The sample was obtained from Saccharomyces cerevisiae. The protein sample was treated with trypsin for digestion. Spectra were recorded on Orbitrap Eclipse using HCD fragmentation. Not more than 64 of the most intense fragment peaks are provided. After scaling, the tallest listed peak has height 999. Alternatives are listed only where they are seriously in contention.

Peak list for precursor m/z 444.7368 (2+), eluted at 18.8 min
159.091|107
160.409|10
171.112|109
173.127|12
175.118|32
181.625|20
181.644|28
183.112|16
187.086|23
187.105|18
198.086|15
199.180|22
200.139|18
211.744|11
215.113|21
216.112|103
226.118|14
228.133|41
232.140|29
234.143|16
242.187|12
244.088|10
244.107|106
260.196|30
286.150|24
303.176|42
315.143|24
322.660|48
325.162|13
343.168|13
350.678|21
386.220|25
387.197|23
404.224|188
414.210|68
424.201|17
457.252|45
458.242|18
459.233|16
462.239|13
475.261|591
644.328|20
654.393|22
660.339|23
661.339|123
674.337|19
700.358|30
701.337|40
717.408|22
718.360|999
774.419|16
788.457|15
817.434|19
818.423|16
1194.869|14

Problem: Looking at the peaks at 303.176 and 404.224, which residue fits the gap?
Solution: Gap 101.048: threonine (T), residue mass 101.048.

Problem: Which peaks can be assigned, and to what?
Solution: 175.118 (y1 +R), 232.140 (y2 +G), 303.176 (y3 +A), 404.224 (y4 +T), 475.261 (y5 +A), 661.339 (y6 +W), 718.360 (y7 +G), 817.434 (y8 +V), 171.112 (b2 +AV), 228.133 (b3 +G), 414.210 (b4 +W), 215.113 (y2-NH3), 286.150 (y3-NH3), 387.197 (y4-NH3), 457.252 (y5-H2O), 322.660 (y6-NH3 2+), 701.337 (y7-NH3), 350.678 (y7-H2O 2+), 200.139 (a3), 386.220 (a4), 216.112 (internal GW-CO), 244.107 (internal GW), 315.143 (internal GWA), 159.091 (imm. W)

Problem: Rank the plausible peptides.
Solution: AVGWATAGR
Estimated probability: 99%
Alternatives: nothing close